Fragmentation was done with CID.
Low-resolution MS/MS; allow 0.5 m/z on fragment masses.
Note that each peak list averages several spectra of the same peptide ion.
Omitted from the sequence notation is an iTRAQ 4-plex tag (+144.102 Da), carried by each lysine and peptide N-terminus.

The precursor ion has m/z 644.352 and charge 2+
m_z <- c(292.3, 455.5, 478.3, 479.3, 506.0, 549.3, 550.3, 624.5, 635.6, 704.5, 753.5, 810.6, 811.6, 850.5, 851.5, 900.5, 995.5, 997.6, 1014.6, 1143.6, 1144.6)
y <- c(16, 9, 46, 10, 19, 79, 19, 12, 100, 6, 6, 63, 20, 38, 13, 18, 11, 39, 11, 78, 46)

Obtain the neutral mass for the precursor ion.
In daltons, 1286.689, from (m/z − 1.00728) × 2.

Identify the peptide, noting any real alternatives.
FGEAVW[+15.9949]FK, probability 98%

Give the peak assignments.
m/z 810.6: y5
m/z 292.3: b1 +F
m/z 478.3: b3 +GE
m/z 549.3: b4 +A
m/z 850.5: b6 +VW[+15.9949]
m/z 997.6: b7 +F
m/z 635.6: p-H2O^2
m/z 479.3: b3 iso1
m/z 550.3: b4 iso1
m/z 811.6: y5 iso1
m/z 851.5: b6 iso1

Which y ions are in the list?
y5.

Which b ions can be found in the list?
b1, b3, b4, b6 and b7.

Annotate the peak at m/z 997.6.
Ion: b7. m/z: 997.6. Corresponds to the first 7 residues (FGEAVWF), charge 1+.